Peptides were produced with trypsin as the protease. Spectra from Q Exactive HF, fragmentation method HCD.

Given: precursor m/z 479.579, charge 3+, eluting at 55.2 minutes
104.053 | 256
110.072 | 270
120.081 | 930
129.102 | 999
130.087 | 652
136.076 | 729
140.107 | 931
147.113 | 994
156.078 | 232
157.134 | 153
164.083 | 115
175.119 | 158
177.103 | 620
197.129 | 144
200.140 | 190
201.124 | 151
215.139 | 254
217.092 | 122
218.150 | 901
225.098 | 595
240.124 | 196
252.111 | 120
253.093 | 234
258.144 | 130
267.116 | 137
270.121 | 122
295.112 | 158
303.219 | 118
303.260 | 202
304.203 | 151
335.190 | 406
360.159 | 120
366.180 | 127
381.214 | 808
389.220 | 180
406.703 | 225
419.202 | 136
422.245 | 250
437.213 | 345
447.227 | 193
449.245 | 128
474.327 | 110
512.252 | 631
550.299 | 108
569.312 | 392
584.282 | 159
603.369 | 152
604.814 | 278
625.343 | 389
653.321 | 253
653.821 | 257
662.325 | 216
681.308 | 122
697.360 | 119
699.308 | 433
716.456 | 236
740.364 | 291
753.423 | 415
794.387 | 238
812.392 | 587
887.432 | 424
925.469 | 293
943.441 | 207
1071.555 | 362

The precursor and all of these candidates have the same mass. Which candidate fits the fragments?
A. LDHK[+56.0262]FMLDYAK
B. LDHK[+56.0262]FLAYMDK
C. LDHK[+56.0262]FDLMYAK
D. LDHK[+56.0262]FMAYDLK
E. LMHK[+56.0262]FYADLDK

C, that is, LDHK[+56.0262]FDLMYAK.

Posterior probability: 90%
Fragment matches: imm(M) = 104.053, imm(H) = 110.072, imm(F) = 120.081, y1-H2O = 129.102, y1-NH3 = 130.087, imm(Y) = 136.076, y1 = 147.113, y2-H2O = 200.140, a2 = 201.124, y2 = 218.150, int DH-CO = 225.098, int DH = 253.093, int MY-CO = 267.116, int MY = 295.112, int DLM = 360.159, b3 = 366.180, y3 = 381.214, b6 2+ = 406.703, int DHK[+56.0262] = 437.213, int K[+56.0262]FD = 447.227, y4 = 512.252, b4 = 550.299, int DHK[+56.0262]F = 584.282, y9 2+ = 604.814, y5 = 625.343, y10-H2O 2+ = 653.321, y10-NH3 2+ = 653.821, y10 2+ = 662.325, b5 = 697.360, y6 = 740.364, b6-H2O = 794.387, b6 = 812.392, y7 = 887.432, b7 = 925.469, y8 = 1071.555